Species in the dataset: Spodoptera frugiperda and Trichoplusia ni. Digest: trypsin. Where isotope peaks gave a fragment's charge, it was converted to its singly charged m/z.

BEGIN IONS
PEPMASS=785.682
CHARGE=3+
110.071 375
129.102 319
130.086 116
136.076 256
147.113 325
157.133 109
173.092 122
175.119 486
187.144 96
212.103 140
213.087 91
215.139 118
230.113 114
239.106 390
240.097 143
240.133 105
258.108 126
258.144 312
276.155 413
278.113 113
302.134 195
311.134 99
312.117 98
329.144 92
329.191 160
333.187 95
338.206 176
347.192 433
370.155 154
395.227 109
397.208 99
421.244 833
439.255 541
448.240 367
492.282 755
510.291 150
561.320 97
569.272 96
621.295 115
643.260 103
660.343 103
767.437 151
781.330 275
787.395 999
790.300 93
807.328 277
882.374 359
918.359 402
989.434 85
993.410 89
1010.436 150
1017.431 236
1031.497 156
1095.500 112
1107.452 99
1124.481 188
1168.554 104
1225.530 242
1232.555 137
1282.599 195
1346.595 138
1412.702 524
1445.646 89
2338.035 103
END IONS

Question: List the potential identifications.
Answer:
  TMHLC[Carbamidomethyl]M[Oxidation]QVLTNQTC[Carbamidomethyl]EYGPR | 0.99

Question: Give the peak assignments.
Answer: 175.119 (y1), 918.359 (b7), 110.071 (immonium H), 882.374 (y7), 781.330 (y6), 136.076 (immonium Y), 1225.530 (y10), 1017.431 (b8), 1124.481 (y9), 329.191 (y3), 370.155 (b3), 1010.436 (y8), 621.295 (y5), 643.260 (b5), 1107.452 (y9-NH3), 790.300 (b6), 993.410 (y8-NH3), 989.434 (a8)

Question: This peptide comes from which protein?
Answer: Importin-7 isoform X1 (LOC118279335, A0A9R0DII1, Spodoptera frugiperda), residues 411 to 429 (shared; other genes: 1).